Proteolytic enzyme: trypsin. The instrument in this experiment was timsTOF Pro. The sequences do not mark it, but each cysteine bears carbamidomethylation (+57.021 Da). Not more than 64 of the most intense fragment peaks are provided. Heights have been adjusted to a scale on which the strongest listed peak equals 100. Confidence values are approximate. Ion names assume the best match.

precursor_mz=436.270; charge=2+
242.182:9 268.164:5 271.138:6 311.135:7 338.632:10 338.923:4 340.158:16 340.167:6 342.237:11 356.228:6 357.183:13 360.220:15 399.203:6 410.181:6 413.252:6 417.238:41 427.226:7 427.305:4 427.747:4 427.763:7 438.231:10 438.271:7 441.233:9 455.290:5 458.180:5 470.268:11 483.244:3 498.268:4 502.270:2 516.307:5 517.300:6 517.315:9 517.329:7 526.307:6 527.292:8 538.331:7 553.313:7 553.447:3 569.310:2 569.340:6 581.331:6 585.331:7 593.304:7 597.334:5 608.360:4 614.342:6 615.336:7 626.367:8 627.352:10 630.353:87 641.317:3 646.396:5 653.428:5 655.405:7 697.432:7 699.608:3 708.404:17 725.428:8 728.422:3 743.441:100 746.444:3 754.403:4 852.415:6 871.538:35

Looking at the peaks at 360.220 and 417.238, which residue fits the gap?
For a gap of 57.018, the match is glycine (G), with residue mass 57.021.

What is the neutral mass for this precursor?
870.525 Da, i.e. (m/z − 1.00728) × 2.

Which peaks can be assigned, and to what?
360.220 → y4
417.238 → y5
516.307 → y6
630.353 → y7
743.441 → y8
242.182 → b2
356.228 → b3
455.290 → b4
569.340 → b6
626.367 → b7
725.428 → b8
438.271 → b4-NH3
608.360 → b7-H2O
708.404 → b8-NH3
697.432 → a8
427.763 → precursor-NH3^2+
271.138 → internal-NVG

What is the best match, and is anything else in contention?
KLNVGGGVK
Posterior probability: 99%

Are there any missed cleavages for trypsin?
Yes, 1; the enzyme did not cut after K1.

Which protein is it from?
Transporter (SAMN05444388_102590, A0A1M5JLB0), residues 154 to 162.

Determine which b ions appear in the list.
b2, b3, b4, b6, b7 and b8.

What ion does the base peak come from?
Ion y8 is the peak at m/z 743.441: the last 8 residues (LNVGGGVK), charge 1+.